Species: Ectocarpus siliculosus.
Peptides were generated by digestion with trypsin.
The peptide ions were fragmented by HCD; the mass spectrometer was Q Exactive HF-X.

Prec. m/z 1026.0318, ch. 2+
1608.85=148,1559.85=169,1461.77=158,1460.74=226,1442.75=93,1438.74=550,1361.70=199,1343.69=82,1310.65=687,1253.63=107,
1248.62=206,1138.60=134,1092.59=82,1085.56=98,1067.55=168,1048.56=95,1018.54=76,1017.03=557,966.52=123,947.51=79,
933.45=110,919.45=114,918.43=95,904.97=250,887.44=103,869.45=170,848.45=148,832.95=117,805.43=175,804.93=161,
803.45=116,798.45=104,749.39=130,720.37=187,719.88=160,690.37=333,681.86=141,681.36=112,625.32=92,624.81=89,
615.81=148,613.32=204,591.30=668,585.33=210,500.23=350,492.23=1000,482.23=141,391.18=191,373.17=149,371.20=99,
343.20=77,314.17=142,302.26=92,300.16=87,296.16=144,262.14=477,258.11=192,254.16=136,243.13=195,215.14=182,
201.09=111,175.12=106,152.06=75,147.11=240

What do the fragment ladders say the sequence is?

A neutral mass of 2050.049 Da follows from the precursor at m/z 1026.0318 with charge 2+.

Start at 19.018 (water plus a proton) and follow the y series from the C-terminus:
y1 147.11: +128.09 = K
y2 262.14: +115.03 = D
y3 391.18: +129.04 = E
y4 492.23: +101.05 = T
y5 591.30: +99.07 = V
y6 690.37: +99.07 = V
y7 803.45: +113.08 = L/I
y8 966.52: +163.07 = Y
y9 1067.55: +101.03 = T
y10 1138.60: +71.05 = A
y11 1253.63: +115.03 = D
y12 1310.65: +57.02 = G
y13 1438.74: +128.09 = K
y15 1608.85: +170.11 = possibly A + V, or G + L/I (order not shown)
Last y ion to whole peptide (MH+): 442.21 = a stretch that the mass alone does not identify

b ions read from the N-terminal end; the starting point is a proton (1.007):
b2 243.13: +242.12 = possibly E + L/I, or K + N (order not shown)
b3 314.17: +71.04 = A
b? 500.23: +186.06 = possibly W, or A + D, or E + G (order not shown)
b? 613.32: +113.09 = L/I
b? 798.45: +185.13 = possibly G + K (order not shown)
b? 1085.56: +287.11 = possibly T + W (order not shown)
b? 1248.62: +163.06 = Y
b? 1361.70: +113.08 = L/I
b? 1559.85: +198.15 = perhaps V + V

b 314.17 plus y 1608.85 differs from the neutral mass plus two protons by 129.04 = E
b 500.23 plus y 1608.85 differs from the neutral mass plus two protons by 57.02 = G

The steps fix [242.12 Da]AEGLKGDATYLVVTEDK, where a mass stands for residues that they leave open. L = Leu or Ile.

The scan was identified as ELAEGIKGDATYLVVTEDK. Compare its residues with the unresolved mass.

- EL: calculated 242.127, observed 242.12
Whole peptide: calculated 2050.047 Da, measured 2050.049.

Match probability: 0.99
Ions assigned: y1 147.11 | int AE 201.09 | a2 215.14 | b2 243.13 | int AEG 258.11 | y2 262.14 | b3-H2O 296.16 | int EGI 300.16 | b3 314.17 | int LAEG 371.20 | y3-H2O 373.17 | y3 391.18 | b5-H2O 482.23 | y4 492.23 | b5 500.23 | a6 585.33 | y5 591.30 | b6 613.32 | b12-H2O++ 615.81 | b12++ 624.81 | b12++ isotope 625.32 | b13++ 681.36 | b13++ isotope 681.86 | y6 690.37 | y13++ 719.88 | y13++ isotope 720.37 | b8 798.45 | y7 803.45 | y15++ 804.93 | y15++ isotope 805.43 | y16++ 869.45 | y17++ 904.97 | y8 966.52 | parent-H2O++ 1017.03 | y9 1067.55 | b11 1085.56 | y10 1138.60 | b12 1248.62 | y11 1253.63 | y12 1310.65 | b13-H2O 1343.69 | b13 1361.70 | y13 1438.74 | b14-H2O 1442.75 | b14 1460.74 | b15 1559.85 | y15 1608.85